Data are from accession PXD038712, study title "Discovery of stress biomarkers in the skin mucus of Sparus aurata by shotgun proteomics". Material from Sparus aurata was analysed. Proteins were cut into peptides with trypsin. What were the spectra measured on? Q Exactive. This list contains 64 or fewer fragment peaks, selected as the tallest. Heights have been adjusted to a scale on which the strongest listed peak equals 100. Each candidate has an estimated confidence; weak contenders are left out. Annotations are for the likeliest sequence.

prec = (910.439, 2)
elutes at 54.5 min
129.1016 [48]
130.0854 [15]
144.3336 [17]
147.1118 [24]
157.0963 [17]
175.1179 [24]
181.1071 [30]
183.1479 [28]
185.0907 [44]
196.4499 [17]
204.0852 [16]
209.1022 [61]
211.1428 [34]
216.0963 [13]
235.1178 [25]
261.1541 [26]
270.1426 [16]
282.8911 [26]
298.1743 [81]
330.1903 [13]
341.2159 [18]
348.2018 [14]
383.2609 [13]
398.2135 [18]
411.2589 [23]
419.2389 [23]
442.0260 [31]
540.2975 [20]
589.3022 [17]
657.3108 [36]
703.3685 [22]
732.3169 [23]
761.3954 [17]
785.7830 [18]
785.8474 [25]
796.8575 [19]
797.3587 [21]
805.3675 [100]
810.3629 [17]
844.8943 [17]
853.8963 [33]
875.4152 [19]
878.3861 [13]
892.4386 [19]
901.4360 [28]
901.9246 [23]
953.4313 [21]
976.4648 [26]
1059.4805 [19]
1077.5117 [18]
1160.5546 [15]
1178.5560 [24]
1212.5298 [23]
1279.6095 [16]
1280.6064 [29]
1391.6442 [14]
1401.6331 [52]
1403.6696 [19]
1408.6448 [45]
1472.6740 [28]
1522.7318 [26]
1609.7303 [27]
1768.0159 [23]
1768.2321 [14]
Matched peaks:
147.1118 → y1 +K
261.1541 → y2 +N
398.2135 → y3 +H
657.3108 → y5 +MQ
1059.4805 → y9
1401.6331 → y13
1472.6740 → y14 +A
1609.7303 → y15 +H
805.3675 → y15²⁺
853.8963 → y16²⁺ +P
211.1428 → b2 +LP
348.2018 → b3 +H
419.2389 → b4 +A
761.3954 → b8
129.1016 → y1-H2O
130.0854 → y1-NH3
796.8575 → y15-NH3²⁺
844.8943 → y16-H2O²⁺
330.1903 → b3-H2O
183.1479 → a2
901.4360 → precursor-H2O²⁺
901.9246 → precursor-NH3²⁺
797.3587 → y15-NH3²⁺ 13C
Likeliest peptide: LPHAGGEVSLSDMQHNK
Estimated confidence: almost certain, 99%
Modified residues: none; Molecular formula: C76H122N24O26S; Calculated mass: 1818.8683 Da; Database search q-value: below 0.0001; Source protein: Cystatin-B (LOC115570104, A0A671WCN9); Species: Sparus aurata; Residues the ladder does not order: G5-V8, S9-D12, M13-Q14